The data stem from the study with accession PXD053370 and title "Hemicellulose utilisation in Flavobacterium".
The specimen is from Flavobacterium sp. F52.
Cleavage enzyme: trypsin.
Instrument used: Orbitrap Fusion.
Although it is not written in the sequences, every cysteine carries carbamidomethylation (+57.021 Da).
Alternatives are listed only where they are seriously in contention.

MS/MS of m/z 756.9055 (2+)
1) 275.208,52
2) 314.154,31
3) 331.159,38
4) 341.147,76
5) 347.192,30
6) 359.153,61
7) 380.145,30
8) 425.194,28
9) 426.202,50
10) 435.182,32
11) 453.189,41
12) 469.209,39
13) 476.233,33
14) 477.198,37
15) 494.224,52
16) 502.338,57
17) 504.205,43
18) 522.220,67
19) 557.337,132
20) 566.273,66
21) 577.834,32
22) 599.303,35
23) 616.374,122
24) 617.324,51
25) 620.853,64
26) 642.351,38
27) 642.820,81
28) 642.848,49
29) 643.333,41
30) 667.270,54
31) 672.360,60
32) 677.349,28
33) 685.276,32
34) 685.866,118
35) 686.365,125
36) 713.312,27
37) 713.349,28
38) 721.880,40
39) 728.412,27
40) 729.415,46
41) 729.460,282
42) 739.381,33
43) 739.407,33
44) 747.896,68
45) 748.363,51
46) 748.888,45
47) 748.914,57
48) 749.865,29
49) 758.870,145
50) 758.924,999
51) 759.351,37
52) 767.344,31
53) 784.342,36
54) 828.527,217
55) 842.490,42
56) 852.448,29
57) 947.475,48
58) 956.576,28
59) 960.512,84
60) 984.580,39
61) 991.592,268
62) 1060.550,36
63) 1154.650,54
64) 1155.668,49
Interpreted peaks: 275.21 y2 +KK; 502.34 y4 +NL; 616.37 y5 +N; 729.46 y6 +I; 828.53 y7 +V; 991.59 y8 +Y; 1154.65 y9 +Y; 577.83 y9++; 642.35 y10++ +E; 685.87 y11++ +S; 359.15 b4; 522.22 b5 +Y; 685.28 b6 +Y; 784.34 b7 +V; 677.35 y11-NH3++; 341.15 b4-H2O; 504.21 b5-H2O; 667.27 b6-H2O; 331.16 a4; 494.22 a5; 747.90 prec-H2O++; 380.15 internal SEY; 426.20 internal YYV; 642.85 y10++ M+1; 686.37 y11++ M+1
Shortlist: {"AASEYYVINNLKK": 0.99}
Modified residues: none | Monoisotopic mass: 1511.7984 Da | Precursor error: -1.3 ppm | Share of listed intensity explained: 42% | Bond coverage: 9 of 12 | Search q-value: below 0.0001 | Precursor neutral mass: 1511.796 Da | Stretches of unproven order: N10-L11